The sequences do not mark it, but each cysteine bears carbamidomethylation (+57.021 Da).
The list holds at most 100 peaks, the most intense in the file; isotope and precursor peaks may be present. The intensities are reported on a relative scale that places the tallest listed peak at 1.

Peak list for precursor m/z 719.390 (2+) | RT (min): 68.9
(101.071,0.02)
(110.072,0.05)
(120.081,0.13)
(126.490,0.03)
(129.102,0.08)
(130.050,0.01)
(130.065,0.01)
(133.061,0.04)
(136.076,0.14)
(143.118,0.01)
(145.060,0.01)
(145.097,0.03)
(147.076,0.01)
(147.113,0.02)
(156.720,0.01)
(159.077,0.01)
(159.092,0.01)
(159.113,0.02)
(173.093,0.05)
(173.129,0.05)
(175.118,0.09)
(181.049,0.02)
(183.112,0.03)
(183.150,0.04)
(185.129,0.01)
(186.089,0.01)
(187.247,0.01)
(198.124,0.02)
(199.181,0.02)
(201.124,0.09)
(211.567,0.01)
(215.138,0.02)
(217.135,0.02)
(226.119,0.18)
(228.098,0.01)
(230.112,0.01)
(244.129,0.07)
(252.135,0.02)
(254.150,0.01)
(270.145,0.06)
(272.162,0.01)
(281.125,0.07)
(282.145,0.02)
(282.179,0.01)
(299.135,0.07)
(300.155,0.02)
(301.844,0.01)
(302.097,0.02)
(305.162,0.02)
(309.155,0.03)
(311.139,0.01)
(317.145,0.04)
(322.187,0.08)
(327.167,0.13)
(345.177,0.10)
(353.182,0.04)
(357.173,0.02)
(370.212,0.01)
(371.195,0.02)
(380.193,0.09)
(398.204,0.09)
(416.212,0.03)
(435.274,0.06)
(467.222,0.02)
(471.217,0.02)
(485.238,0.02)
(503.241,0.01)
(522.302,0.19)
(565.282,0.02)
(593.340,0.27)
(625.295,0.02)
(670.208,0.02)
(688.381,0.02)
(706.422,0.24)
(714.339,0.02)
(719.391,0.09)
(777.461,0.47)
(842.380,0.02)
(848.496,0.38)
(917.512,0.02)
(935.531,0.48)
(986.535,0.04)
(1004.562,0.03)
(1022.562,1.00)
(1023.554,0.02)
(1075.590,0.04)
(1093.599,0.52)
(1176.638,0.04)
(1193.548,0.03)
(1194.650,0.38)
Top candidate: GSVTASSAALASLFR (high)
Intensity explained: 80%; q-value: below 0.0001; Protein match: Uncharacterized protein (SMACR_05947, A0A8S8ZUK8); Measured neutral mass: 1436.765 Da; Residues whose order the peaks leave open: G1-S2
Ion assignments: y10 (1022.562), y11 (1093.599), y9 (935.531), y7 (777.461), y8 (848.496), y12 (1194.650), y5 (593.340), y6 (706.422), y4 (522.302), b3-H2O (226.119), b4-H2O (327.167), imm. F (120.081), b4 (345.177), y1 (175.118), b5-H2O (398.204), precursor++ (719.391), int VT (201.124), y2 (322.187), b3 (244.129), y3 (435.274), int TA (173.093), int VT-CO (173.129), int ASSA (317.145), y12-H2O (1176.638), y11-H2O (1075.590), b5 (416.212), y10-H2O (1004.562), int TA-CO (145.097), int VT-H2O (183.112), b6-H2O (485.238), b9-H2O (714.339), y9-H2O (917.512), y2-NH3 (305.162), int SAA (230.112), b6 (503.241), int VTA-H2O (254.150), int AS (159.077), int AL (185.129), int VTA (272.162), b2 (145.060)

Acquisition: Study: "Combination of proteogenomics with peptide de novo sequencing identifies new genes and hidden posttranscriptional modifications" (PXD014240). In terms of species, the sample is from Sordaria macrospora. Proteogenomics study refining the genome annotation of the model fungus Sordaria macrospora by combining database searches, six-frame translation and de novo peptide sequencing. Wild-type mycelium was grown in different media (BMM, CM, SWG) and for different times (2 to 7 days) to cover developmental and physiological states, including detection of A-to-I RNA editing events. The sample: strain: R19027 (wild type); genotype: wild type; genome: PRJNA391581; material: mycelium; time: 7 days; medium: BMM liquid medium; method: trypsin digestion, pH 8. Enzyme used for proteolysis: trypsin.